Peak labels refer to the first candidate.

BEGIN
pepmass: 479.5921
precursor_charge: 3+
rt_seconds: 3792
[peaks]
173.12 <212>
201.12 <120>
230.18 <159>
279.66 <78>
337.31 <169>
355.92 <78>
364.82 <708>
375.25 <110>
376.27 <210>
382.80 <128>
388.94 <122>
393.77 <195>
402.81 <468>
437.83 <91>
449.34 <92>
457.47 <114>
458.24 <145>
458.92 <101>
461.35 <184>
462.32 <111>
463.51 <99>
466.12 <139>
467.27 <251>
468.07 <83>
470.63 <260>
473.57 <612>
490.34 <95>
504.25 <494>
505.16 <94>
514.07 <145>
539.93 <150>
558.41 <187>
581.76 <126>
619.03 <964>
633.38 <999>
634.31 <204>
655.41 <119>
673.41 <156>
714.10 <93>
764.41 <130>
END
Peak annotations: {"375.25": "y3", "504.25": "y4", "633.38": "y5", "764.41": "y6", "382.80": "y6^2", "619.03": "y8^2", "201.12": "b2", "558.41": "b3", "279.66": "b3^2", "673.41": "b4", "337.31": "b4^2", "402.81": "b5^2", "467.27": "b6^2", "655.41": "b4-H2O", "393.77": "b5-H2O^2", "458.24": "b6-H2O^2", "173.12": "a2", "473.57": "prec-H2O^3", "505.16": "y4 M+1", "634.31": "y5 M+1"}
Likeliest peptide: SLK(tmt)DMEESIR (high)
Matched intensity: 65%
Precursor neutral mass: 1435.754 Da
Stretches of unproven order: S1-L2, S8-R10

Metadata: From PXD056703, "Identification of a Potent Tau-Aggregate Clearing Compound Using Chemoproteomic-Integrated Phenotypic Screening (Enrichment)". The sample was prepared from Homo sapiens. The sample: strain: SH-SY5Y; material: cell lysate; extract: streptavidin enrichment of probe-labelled proteins. The proteins were cleaved with trypsin. Spectra were recorded on Orbitrap Fusion Lumos using CID fragmentation. MS2 resolution: low (0.5 m/z tolerance).